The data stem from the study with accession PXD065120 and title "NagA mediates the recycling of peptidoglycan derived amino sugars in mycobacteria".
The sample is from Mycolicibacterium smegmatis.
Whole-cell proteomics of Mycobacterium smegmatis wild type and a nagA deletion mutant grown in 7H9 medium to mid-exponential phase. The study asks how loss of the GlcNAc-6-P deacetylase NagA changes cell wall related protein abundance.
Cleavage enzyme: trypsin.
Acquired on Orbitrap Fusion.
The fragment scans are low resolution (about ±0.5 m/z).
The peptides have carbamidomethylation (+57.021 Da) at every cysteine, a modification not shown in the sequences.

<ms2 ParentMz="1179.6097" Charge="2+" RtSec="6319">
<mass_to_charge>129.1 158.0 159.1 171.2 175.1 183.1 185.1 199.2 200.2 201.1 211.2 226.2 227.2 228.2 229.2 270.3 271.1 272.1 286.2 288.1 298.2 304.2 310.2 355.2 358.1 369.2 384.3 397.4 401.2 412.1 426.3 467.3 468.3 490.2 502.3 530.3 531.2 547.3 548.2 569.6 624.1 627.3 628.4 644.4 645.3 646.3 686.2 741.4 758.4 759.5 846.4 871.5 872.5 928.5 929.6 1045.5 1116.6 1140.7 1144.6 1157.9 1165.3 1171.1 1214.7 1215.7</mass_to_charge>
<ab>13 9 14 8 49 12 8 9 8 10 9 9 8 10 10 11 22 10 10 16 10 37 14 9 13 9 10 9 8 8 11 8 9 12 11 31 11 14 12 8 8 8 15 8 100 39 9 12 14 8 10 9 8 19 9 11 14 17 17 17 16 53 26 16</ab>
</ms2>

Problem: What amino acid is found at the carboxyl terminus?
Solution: R, arginine.

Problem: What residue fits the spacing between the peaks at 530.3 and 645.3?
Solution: The gap comes to 115.0. The residue that fits is aspartate (D), residue mass 115.0.

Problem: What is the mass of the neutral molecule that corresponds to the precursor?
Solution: Evaluating 2 × (m/z − 1.00728) gives 2357.205 Da.

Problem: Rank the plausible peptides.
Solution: MRIEDLISSVPTGLWIGGEER [0.99]

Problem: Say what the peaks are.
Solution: 175.1 -> y1; 304.2 -> y2; 490.2 -> y4; 547.3 -> y5; 846.4 -> y7; 1214.7 -> y11; 288.1 -> b2; 401.2 -> b3; 530.3 -> b4; 645.3 -> b5; 758.4 -> b6; 871.5 -> b7; 1045.5 -> b9; 1144.6 -> b10; 286.2 -> y2-H2O; 271.1 -> b2-NH3; 384.3 -> b3-NH3; 627.3 -> b5-H2O; 628.4 -> b5-NH3; 741.4 -> b6-NH3; 502.3 -> a4; 1116.6 -> a10; 159.1 -> Imm-W; 531.2 -> b4 13C; 646.3 -> b5 13C; 759.5 -> b6 13C; 1215.7 -> y11 13C

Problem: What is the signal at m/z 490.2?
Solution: The annotation at m/z 490.2 is y4, which stands for the last 4 residues (GEER), charge 1+.